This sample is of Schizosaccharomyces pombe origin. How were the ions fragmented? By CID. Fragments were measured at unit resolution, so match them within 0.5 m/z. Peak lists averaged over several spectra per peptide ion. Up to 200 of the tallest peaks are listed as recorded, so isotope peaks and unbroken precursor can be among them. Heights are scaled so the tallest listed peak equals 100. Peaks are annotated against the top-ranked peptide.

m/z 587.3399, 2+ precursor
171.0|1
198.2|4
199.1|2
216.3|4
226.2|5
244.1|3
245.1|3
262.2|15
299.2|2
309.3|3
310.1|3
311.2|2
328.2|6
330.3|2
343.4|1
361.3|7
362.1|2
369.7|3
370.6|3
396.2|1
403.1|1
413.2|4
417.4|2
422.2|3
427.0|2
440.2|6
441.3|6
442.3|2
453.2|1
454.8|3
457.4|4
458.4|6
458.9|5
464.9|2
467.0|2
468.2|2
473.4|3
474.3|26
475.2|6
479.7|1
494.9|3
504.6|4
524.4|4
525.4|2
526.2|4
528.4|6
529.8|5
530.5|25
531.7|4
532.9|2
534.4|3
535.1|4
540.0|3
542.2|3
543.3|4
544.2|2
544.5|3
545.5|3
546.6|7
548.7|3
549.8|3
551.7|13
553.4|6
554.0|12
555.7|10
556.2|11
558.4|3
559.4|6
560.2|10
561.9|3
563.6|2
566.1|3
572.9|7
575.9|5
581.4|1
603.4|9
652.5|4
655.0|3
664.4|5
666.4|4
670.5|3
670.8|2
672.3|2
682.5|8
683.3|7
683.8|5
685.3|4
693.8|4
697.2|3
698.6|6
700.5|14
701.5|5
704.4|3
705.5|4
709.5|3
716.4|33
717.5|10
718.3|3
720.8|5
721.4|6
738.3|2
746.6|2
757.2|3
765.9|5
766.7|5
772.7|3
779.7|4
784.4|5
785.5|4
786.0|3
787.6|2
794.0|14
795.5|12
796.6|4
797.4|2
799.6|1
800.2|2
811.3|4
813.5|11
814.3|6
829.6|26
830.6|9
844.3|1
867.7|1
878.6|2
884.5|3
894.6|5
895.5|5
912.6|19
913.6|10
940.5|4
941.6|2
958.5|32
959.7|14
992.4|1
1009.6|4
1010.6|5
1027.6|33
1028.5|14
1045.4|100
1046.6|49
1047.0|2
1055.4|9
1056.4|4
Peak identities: 262.2: y2, 361.3: y3, 474.3: y4, 603.4: y5, 716.4: y6, 829.6: y7, 958.5: y8, 1045.4: y9, 700.5: b6, 813.5: b7, 912.6: b8, 1027.6: b9, 245.1: y2-NH3, 198.2: b2-H2O, 328.2: b3-NH3, 441.3: b4-NH3, 553.4: b5-H2O, 682.5: b6-H2O, 795.5: b7-H2O, 894.6: b8-H2O, 895.5: b8-NH3, 1009.6: b9-H2O, 1010.6: b9-NH3, 362.1: y3+i, 442.3: b4-NH3+i, 475.2: y4+i, 701.5: b6+i, 717.5: y6+i, 796.6: b7-H2O+i, 830.6: y7+i, 913.6: b8+i, 1028.5: b9+i, 1046.6: y9+i
Peptide: KSEILELVDK (secure, 99%)
PTMs: none | Chemical formula: C52H92N12O18 | Monoisotopic mass: 1172.6653 Da | Explained intensity: 53% | Protein match: Orotidine 5'-phosphate decarboxylase (ura4, P14965) | Residues: 44-53 | Organism: Schizosaccharomyces pombe